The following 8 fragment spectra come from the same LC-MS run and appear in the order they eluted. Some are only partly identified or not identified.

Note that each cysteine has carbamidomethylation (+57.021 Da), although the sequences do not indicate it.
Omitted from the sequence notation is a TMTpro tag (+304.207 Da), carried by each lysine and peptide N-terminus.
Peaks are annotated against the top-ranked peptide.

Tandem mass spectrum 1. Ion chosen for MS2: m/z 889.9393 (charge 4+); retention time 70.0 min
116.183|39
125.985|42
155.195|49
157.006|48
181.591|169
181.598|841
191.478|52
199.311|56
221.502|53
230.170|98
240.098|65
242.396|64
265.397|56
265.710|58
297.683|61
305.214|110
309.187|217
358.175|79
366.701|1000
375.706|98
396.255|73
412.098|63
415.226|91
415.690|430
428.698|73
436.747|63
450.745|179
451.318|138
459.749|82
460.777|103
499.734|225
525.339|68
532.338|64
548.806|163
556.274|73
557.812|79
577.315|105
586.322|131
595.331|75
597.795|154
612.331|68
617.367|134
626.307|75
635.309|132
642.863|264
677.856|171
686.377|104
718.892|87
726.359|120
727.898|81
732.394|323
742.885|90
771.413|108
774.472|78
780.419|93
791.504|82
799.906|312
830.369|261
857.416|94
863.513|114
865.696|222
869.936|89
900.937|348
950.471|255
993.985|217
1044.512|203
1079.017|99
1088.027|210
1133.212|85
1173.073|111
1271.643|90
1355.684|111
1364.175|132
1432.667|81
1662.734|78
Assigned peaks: 366.701 [b4-H3PO4²⁺] | 415.690 [b4²⁺] | 900.937 [y13²⁺] | 732.394 [b4-H3PO4] | 799.906 [y11²⁺] | 642.863 [b10-H3PO4²⁺] | 830.369 [b4] | 950.471 [y14²⁺] | 499.734 [b6²⁺] | 993.985 [y15²⁺] | 309.187 [b3-H3PO4²⁺] | 1088.027 [y17²⁺] | 1044.512 [y16²⁺] | 450.745 [b6-H3PO4²⁺] | 597.795 [b8-H2O²⁺] | 451.318 [y1] | 617.367 [b3-H3PO4] | 635.309 [b9²⁺] | 1364.175 [y23²⁺] | 586.322 [b9-H3PO4²⁺] | 726.359 [b11-H2O²⁺] | 1173.073 [y19²⁺] | 1355.684 [y23-NH3²⁺] | 305.214 [whole tag] | 686.377 [b11-H3PO4²⁺] | 460.777 [y5²⁺] | 1079.017 [y17-H2O²⁺] | 857.416 [y12²⁺] | 780.419 [b13-H3PO4²⁺] | 415.226 [b5-H3PO4²⁺] | 1271.643 [y21-NH3²⁺] | 742.885 [y10²⁺] | 869.936 [b14-H2O²⁺] | 791.504 [y4] | 358.175 [b3²⁺] | 557.812 [b8-H3PO4²⁺] | 774.472 [y4-NH3] | 626.307 [b9-H2O²⁺] | 396.255 [y4²⁺] | 556.274 [b7²⁺] | 612.331 [y8²⁺]
Candidate: RSS(+79.97)DPALTGLSTSVSDNNFSSEEPSRK (prob. 0.50) / RS(+79.97)SDPALTGLSTSVSDNNFSSEEPSRK (prob. 0.50)
Too few site-determining ions to place the modification firmly.
Species: Mus musculus

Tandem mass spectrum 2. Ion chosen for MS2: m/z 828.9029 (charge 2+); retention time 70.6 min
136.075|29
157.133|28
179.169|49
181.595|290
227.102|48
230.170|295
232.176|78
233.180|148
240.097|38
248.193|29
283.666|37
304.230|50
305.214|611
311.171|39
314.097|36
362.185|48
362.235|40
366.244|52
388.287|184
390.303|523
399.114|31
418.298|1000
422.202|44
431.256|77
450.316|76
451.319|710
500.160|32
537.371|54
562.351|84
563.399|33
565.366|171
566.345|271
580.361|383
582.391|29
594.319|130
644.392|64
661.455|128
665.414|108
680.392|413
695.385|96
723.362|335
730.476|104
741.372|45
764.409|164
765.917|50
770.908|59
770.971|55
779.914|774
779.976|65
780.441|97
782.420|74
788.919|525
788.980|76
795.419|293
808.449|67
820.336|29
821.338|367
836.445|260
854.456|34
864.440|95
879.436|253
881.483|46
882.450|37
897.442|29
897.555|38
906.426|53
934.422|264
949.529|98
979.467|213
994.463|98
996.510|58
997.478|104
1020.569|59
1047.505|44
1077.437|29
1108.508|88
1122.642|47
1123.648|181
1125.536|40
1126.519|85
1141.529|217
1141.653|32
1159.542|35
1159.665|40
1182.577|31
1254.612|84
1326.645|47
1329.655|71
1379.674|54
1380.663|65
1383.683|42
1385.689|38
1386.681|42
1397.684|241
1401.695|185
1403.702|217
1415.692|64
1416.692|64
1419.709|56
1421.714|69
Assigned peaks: 418.298 [b1] | 779.914 [parent-H3PO4²⁺] | 451.319 [y1] | 305.214 [whole tag] | 390.303 [a1] | 680.392 [b3] | 580.361 [y2] | 795.419 [b4] | 879.436 [y5-H3PO4] | 1141.529 [y7-H3PO4] | 979.467 [b6-H3PO4] | 565.366 [b2] | 764.409 [y4-H3PO4] | 994.463 [y6-H3PO4] | 695.385 [y3] | 864.440 [b5-H3PO4] | 1108.508 [b7-H3PO4] | 562.351 [y2-H2O] | 537.371 [a2] | 1077.437 [b6]
Candidate: LFDDS(+79.97)DEK (prob. 0.99)
PTMs: phosphorylation on S5
Precursor mass error: -1.7 ppm
Explained intensity: 46%
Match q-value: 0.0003
Species: Mus musculus

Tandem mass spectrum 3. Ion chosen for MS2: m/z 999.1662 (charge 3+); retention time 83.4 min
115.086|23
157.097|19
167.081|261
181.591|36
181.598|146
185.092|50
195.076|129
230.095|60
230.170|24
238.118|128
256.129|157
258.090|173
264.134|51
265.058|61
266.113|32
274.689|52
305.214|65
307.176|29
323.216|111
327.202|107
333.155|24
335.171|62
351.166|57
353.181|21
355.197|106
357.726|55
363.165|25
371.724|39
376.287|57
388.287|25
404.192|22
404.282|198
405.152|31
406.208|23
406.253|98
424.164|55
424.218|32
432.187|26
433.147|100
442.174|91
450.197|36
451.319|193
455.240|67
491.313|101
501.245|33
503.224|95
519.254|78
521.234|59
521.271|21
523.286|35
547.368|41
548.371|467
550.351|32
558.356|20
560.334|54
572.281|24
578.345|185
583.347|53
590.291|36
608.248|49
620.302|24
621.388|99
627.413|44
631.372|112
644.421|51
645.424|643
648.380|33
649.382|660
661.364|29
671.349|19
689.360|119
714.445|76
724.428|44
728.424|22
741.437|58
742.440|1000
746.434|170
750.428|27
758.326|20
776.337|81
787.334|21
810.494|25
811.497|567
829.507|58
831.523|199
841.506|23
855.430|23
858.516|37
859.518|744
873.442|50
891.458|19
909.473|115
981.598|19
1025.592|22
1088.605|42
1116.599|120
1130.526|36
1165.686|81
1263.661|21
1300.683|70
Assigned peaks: 859.518 [b6] | 649.382 [b4] | 645.424 [y3] | 811.497 [y5-H3PO4] | 548.371 [y2] | 167.081 [internal PS-H2O] | 831.523 [a6] | 404.282 [b1] | 451.319 [y1] | 578.345 [b3] | 258.090 [internal PC] | 746.434 [b5] | 256.129 [internal SAP] | 238.118 [internal SAP-H2O] | 1116.599 [b8] | 909.473 [y5] | 631.372 [b4-H2O] | 323.216 [y3²⁺] | 355.197 [internal PSAV] | 491.313 [b2] | 433.147 [internal PS(+79.97)PA] | 621.388 [a4] | 406.253 [y5-H3PO4²⁺] | 442.174 [internal PCPS] | 1165.686 [y9-H3PO4] | 714.445 [y4-H3PO4] | 1300.683 [b10] | 455.240 [y5²⁺] | 305.214 [whole tag] | 265.058 [internal PS(+79.97)] | 230.095 [internal PC-CO] | 376.287 [a1] | 357.726 [y4-H3PO4²⁺] | 560.334 [b3-H2O] | 583.347 [y9-H3PO4²⁺] | 274.689 [y2²⁺] | 185.092 [internal PS] | 627.413 [y3-H2O] | 1088.605 [a8] | 523.286 [internal PAPSAV] | 424.218 [internal PAPSA] | 550.351 [a3] | 841.506 [b6-H2O] | 728.424 [b5-H2O] | 1263.661 [y9] | 353.181 [internal PAPS] | 891.458 [y5-H2O] | 157.097 [internal PS-CO] | 981.598 [y7-H3PO4]
Candidate: VSSAPIPCPSPS(+79.97)PAPSAVPS(+79.97)PPK (prob. 0.90) / VSSAPIPCPS(+79.97)PSPAPSAVPS(+79.97)PPK (prob. 0.10)
Too few site-determining ions to place the modification firmly.
PTMs: phosphorylation on S12 and phosphorylation on S20
Precursor mass error: -1.9 ppm
Explained intensity: 68%
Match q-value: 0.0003
Species: Mus musculus

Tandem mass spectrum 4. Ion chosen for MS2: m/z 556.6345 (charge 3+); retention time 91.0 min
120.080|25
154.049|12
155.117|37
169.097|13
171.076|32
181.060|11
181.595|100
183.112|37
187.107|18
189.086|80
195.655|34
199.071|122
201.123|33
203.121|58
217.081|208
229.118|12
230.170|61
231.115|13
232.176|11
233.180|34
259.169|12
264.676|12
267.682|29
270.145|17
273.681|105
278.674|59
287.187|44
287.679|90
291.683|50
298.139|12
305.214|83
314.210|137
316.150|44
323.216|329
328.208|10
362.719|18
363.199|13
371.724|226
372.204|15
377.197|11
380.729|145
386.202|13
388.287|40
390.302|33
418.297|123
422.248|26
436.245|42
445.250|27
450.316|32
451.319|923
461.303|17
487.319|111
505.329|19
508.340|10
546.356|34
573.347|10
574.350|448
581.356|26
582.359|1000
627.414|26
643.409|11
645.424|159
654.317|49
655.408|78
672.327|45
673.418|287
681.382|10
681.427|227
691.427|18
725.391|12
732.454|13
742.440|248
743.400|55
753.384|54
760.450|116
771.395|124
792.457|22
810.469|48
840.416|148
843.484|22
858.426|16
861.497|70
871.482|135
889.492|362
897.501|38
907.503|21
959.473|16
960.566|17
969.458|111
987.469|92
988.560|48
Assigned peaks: 582.359 [y2] | 451.319 [y1] | 574.350 [b3-H3PO4] | 889.492 [b6-H3PO4] | 673.418 [b4-H3PO4] | 681.427 [y3] | 217.081 [internal SE] | 840.416 [b5-H2O] | 771.395 [b4] | 418.297 [b1] | 199.071 [internal SE-H2O] | 760.450 [b5-H3PO4] | 969.458 [b6-H2O] | 487.319 [b2-H3PO4] | 987.469 [b6] | 305.214 [whole tag] | 189.086 [internal SE-CO] | 203.121 [internal VM-CO] | 743.400 [a4] | 753.384 [b4-H2O] | 291.683 [y2²⁺] | 654.317 [b3-H2O] | 988.560 [b7-H3PO4] | 810.469 [y4] | 672.327 [b3] | 316.150 [internal VSE] | 897.501 [y5] | 201.123 [internal EV-CO] | 390.302 [a1] | 792.457 [y4-H2O] | 187.107 [internal SV] | 959.473 [a6] | 858.426 [b5] | 231.115 [internal VM] | 169.097 [internal SV-H2O] | 229.118 [internal EV] | 298.139 [internal VSE-H2O]
Candidate: IS(+79.97)SVSEVMK (prob. 0.55) / ISS(+79.97)VSEVMK (prob. 0.40)
Too few site-determining ions to place the modification firmly.
Species: Mus musculus

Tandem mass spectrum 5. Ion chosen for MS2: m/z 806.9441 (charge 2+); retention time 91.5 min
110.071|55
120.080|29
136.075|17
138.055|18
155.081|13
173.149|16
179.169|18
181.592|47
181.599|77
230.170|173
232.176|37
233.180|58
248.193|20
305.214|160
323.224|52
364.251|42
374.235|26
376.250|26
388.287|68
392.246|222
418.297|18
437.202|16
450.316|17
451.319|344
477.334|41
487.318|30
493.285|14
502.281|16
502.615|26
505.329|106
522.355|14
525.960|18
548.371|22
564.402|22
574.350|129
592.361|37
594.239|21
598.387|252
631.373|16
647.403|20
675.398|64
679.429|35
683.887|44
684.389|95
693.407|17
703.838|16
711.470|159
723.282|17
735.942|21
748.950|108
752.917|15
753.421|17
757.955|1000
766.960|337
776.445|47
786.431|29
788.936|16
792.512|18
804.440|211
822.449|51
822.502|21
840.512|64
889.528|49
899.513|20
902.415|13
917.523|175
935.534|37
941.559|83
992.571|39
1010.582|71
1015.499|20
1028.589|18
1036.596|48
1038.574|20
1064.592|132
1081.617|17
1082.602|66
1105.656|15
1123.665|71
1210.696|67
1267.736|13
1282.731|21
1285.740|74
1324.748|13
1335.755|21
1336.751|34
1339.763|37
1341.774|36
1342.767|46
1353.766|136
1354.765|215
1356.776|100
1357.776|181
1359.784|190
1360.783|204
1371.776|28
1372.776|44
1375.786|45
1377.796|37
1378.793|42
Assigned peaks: 757.955 [parent-H3PO4²⁺] | 451.319 [y1] | 598.387 [y2] | 392.246 [b1] | 804.440 [b5-H3PO4] | 917.523 [b6-H3PO4] | 305.214 [whole tag] | 711.470 [y3] | 1064.592 [b7-H3PO4] | 574.350 [b3-H3PO4] | 505.329 [b2] | 941.559 [y5] | 1123.665 [y7-H3PO4] | 1010.582 [y6-H3PO4] | 840.512 [y4] | 675.398 [b4-H3PO4] | 364.251 [a1] | 477.334 [a2] | 487.318 [b2-H2O] | 120.080 [imm. F] | 822.502 [y4-H2O] | 1015.499 [b6] | 902.415 [b5]
Candidate: SLS(+79.97)TELFK (prob. 0.45) / SLS(+79.97)TEIFK (prob. 0.45)
These differ only by I and L, which have the same mass.

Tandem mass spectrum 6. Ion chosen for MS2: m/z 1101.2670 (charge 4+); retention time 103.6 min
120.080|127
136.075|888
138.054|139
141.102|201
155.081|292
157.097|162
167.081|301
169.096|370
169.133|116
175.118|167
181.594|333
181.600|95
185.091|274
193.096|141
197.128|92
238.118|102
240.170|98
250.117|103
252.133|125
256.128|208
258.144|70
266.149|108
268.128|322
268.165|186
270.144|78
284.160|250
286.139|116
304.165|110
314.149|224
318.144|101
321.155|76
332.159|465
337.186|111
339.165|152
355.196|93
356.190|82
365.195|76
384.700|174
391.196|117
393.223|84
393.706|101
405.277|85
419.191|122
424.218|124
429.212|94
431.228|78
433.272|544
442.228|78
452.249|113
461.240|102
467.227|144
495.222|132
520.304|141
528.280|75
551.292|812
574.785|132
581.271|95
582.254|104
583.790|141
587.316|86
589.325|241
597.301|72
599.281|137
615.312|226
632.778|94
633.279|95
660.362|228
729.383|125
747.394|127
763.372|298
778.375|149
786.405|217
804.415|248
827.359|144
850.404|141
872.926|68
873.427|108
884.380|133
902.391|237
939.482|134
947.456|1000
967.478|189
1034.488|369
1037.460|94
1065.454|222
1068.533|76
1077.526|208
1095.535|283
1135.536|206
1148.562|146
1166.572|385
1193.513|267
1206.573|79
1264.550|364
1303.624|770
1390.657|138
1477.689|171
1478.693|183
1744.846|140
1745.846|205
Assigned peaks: 947.456 [y9] | 136.075 [imm. Y] | 551.292 [y5] | 1303.624 [y13] | 433.272 [b1] | 332.159 [internal PSF] | 1166.572 [b9-H3PO4] | 169.096 [internal AP] | 1034.488 [y10] | 1264.550 [b9] | 268.128 [internal PST-H2O] | 167.081 [internal PS-H2O] | 763.372 [y7] | 155.081 [internal PG] | 1095.535 [b8-H3PO4] | 185.091 [internal PS] | 1193.513 [b8] | 284.160 [internal PVS] | 804.415 [b6-H3PO4] | 589.325 [b3-H3PO4] | 902.391 [b6] | 660.362 [b4-H3PO4] | 615.312 [internal PSFPVS] | 314.149 [internal PSF-H2O] | 1065.454 [b7] | 256.128 [internal APS] | 1135.536 [y11] | 1745.846 [y18 M+1] | 141.102 [internal AP-CO] | 967.478 [b7-H3PO4] | 268.165 [internal PGL] | 1478.693 [y15 M+1] | 1477.689 [y15] | 175.118 [y1] | 157.097 [internal PS-CO] | 827.359 [b5-H2O] | 520.304 [b2] | 850.404 [y8] | 1744.846 [y18] | 1390.657 [y14] | 884.380 [b6-H2O] | 495.222 [internal PAYY] | 120.080 [imm. F] | 747.394 [b5-H3PO4] | 252.133 [internal PAT-H2O] | 419.191 [internal SPAY] | 169.133 [internal PV-CO] | 286.139 [internal PST] | 452.249 [internal PVSPA] | 266.149 [internal PVS-H2O] | 873.427 [y18²⁺ M+1] | 238.118 [internal APS-H2O] | 318.144 [internal YPG] | 429.212 [internal PSFP] | 1037.460 [a7] | 355.196 [internal VSPA] | 197.128 [internal PV] | 405.277 [a1] | 393.223 [y3] | 1206.573 [y12] | 270.144 [internal PAT] | 442.228 [internal PGLSS] | 431.228 [internal SFPV] | 528.280 [internal PSFPV] | 258.144 [internal GLS] | 872.926 [y18²⁺]
Candidate: QSS(+79.97)ASGYQAPSTPSFPVSPAYYPGLSSPATSPSPDSAAFR (prob. 0.95)
PTMs: phosphorylation on S3
Precursor mass error: -1.1 ppm
Explained intensity: 78%
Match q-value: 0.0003
Species: Mus musculus

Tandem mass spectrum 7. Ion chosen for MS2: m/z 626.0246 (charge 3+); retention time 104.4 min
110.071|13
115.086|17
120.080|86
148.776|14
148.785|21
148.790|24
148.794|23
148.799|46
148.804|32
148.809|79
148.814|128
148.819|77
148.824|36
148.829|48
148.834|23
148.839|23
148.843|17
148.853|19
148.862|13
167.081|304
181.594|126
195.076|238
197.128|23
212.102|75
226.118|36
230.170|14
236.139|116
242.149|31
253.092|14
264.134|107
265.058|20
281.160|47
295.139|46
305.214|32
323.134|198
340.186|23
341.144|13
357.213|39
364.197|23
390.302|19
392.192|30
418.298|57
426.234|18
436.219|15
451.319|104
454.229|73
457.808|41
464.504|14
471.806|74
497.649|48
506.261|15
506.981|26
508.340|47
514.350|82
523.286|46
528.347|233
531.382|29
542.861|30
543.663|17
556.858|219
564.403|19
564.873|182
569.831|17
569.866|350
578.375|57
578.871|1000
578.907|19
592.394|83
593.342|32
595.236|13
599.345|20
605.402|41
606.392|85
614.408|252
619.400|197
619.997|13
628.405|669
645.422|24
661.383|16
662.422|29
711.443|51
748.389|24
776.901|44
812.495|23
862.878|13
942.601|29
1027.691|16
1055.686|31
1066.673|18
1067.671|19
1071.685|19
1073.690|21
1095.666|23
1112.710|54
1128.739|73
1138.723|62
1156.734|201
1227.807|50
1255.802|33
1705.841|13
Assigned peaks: 578.871 [b8²⁺] | 628.405 [b9²⁺] | 569.866 [b8-H2O²⁺] | 528.347 [b7²⁺] | 1156.734 [b8] | 619.400 [b9-H2O²⁺] | 471.806 [b6²⁺] | 1128.739 [a8] | 1138.723 [b8-H2O] | 418.298 [b1] | 711.443 [b11-H3PO4²⁺] | 1227.807 [a9] | 523.286 [y5-H3PO4] | 357.213 [y3] | 226.118 [internal PQ] | 1255.802 [b9] | 305.214 [whole tag] | 1055.686 [b7] | 242.149 [y2-H2O] | 942.601 [b6] | 197.128 [internal VP] | 812.495 [b5-NH3] | 340.186 [y3-NH3] | 265.058 [internal PS(+79.97)] | 390.302 [a1] | 426.234 [y4-H3PO4] | 1027.691 [a7]
Candidate: IRPTGLLTVPS(+79.97)PQI (prob. 0.99)
PTMs: phosphorylation on S11
Precursor mass error: -1.9 ppm
Explained intensity: 46%
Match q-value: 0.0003
Species: Mus musculus

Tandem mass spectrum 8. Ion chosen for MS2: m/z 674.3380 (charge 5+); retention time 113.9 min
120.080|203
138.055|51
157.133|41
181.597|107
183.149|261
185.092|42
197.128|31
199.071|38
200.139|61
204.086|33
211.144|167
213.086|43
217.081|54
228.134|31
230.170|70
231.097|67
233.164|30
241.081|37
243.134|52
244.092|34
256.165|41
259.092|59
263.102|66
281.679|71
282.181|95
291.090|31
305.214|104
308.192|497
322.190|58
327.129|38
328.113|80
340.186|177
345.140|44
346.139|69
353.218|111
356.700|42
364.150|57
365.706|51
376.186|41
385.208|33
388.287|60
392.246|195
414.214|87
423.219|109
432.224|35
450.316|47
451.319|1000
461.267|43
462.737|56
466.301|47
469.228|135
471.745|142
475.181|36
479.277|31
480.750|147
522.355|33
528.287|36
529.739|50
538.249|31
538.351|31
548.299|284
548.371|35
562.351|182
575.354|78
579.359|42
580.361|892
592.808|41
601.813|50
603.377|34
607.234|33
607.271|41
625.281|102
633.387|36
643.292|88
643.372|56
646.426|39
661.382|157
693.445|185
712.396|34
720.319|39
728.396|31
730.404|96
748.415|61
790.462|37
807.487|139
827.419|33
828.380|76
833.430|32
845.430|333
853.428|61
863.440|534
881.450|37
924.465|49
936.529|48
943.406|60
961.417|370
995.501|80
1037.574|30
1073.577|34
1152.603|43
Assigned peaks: 451.319 [y1] | 580.361 [y2] | 863.440 [b6-H3PO4] | 961.417 [b6] | 548.299 [b3-H3PO4] | 183.149 [internal PL-CO] | 120.080 [imm. F] | 392.246 [b1] | 693.445 [y3] | 562.351 [y2-H2O] | 340.186 [internal PLE] | 211.144 [internal PL] | 661.382 [b4-H3PO4] | 807.487 [y4] | 469.228 [internal PLEE] | 353.218 [internal PIAA] | 305.214 [whole tag] | 282.181 [internal PIA] | 643.292 [internal PLEESS] | 828.380 [b5-H2O] | 281.679 [y2-H2O²⁺] | 346.139 [internal FDT-H2O] | 231.097 [internal TE] | 263.102 [internal FD] | 200.139 [internal NL-CO] | 748.415 [b5-H3PO4] | 943.406 [b6-H2O] | 259.092 [internal EE] | 364.150 [internal FDT] | 217.081 [internal ES] | 243.134 [internal LE] | 936.529 [y5] | 466.301 [internal PIAAI] | 345.140 [internal TEN] | 461.267 [b2-H2O] | 1152.603 [y7] | 213.086 [internal DP] | 185.092 [internal SP] | 376.186 [internal IFD] | 256.165 [internal IAA] | 199.071 [internal ES-H2O] | 327.129 [internal TEN-H2O] | 790.462 [y4-NH3] | 241.081 [internal EE-H2O] | 1073.577 [b8-H3PO4] | 244.092 [internal EN] | 385.208 [internal SSPI] | 479.277 [b2] | 228.134 [internal NL] | 1037.574 [y6]
Candidate: SSS(+79.97)LSDPLEESSPIAAIFDTENLEK (prob. 0.90) / SS(+79.97)SLSDPLEESSPIAAIFDTENLEK (prob. 0.05)
Too few site-determining ions to place the modification firmly.
PTMs: phosphorylation on S3
Precursor mass error: -2.4 ppm
Explained intensity: 66%
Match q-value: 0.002
Species: Mus musculus

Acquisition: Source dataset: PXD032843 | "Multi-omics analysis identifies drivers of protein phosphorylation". Sampled organism(s): Mus musculus. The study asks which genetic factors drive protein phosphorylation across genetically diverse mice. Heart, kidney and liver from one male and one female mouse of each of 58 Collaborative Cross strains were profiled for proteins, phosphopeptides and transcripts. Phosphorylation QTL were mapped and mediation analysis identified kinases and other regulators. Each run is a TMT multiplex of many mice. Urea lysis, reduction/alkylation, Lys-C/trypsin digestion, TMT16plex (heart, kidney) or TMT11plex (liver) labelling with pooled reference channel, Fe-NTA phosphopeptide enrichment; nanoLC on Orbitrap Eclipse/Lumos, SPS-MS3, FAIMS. The digest was prepared with trypsin. Fragmentation used: HCD.